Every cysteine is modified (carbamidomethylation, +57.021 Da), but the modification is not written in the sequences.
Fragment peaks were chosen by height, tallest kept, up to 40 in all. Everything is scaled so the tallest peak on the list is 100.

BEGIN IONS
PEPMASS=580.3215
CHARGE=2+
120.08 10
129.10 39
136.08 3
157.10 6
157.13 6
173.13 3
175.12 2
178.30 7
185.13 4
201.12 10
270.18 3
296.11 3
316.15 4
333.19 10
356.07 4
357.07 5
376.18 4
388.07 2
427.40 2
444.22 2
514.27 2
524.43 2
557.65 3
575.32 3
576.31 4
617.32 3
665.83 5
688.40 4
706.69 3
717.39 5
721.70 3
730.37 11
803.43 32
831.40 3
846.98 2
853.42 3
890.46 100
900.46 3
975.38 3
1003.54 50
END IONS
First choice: GVISDILEWK, probability 0.99
Molecular formula: C54H86N12O16; Monoisotopic mass: 1158.6285 Da; Error: -0.0 ppm; Bonds covered: 6 of 9; Protein match: Acetyl-CoA carboxylase 2 (ACACB, O00763); Position in protein: 2311-2320; Neutral mass: 1158.628 Da; Residues the ladder does not order: G1-V2, L7-E8, W9-K10
Fragment assignments: 333.19 -> y2; 575.32 -> y4; 688.40 -> y5; 803.43 -> y6; 890.46 -> y7; 1003.54 -> y8; 157.10 -> b2; 270.18 -> b3; 444.22 -> y3-H2O; 129.10 -> a2; 173.13 -> internal-IS-CO; 201.12 -> internal-IS; 316.15 -> internal-ISD

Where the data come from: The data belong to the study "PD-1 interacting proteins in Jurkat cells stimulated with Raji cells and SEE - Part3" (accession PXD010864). The material is from Homo sapiens. For digestion, trypsin was used. The measurements were made on Orbitrap Fusion Lumos. The software merged each recognised isotope cluster into one peak at charge 1.